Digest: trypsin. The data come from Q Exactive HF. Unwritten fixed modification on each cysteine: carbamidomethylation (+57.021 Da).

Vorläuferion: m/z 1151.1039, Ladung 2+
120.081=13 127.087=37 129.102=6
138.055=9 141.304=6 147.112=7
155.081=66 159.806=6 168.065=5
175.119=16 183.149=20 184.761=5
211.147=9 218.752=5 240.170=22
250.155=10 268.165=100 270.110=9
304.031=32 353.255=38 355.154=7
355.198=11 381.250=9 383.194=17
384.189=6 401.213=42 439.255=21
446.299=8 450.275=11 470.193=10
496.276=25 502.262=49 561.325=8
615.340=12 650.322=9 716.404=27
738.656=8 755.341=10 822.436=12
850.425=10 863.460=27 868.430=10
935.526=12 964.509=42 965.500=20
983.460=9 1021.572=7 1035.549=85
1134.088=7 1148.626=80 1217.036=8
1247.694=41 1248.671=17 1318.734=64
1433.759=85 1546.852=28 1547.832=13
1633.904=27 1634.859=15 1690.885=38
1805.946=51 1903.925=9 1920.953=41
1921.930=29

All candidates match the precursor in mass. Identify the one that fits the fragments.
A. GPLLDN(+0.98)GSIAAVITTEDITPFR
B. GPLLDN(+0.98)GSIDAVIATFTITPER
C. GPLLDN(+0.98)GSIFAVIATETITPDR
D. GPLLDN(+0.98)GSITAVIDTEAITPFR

Pick B, GPLLDN(+0.98)GSIDAVIATFTITPER. Tally of matched b and y ions: 12 for A, 22 for B, 12 for C and 12 for D.

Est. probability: 0.95
Identified fragments: 120.081 is immonium F | 127.087 is a2 | 155.081 is b2 | 175.119 is y1 | 240.170 is a3 | 250.155 is b3-H2O | 268.165 is b3 | 353.255 is a4 | 381.250 is b4 | 384.189 is y3-NH3 | 401.213 is y3 | 439.255 is int PLLD | 496.276 is b5 | 502.262 is y4 | 615.340 is y5 | 650.322 is b7-H2O | 716.404 is y6 | 850.425 is b9-H2O | 863.460 is y7 | 868.430 is b9 | 964.509 is y8 | 983.460 is b10 | 1035.549 is y9 | 1148.626 is y10 | 1247.694 is y11 | 1318.734 is y12 | 1433.759 is y13 | 1546.852 is y14 | 1690.885 is y16 | 1805.946 is y17 | 1903.925 is y18-NH3 | 1920.953 is y18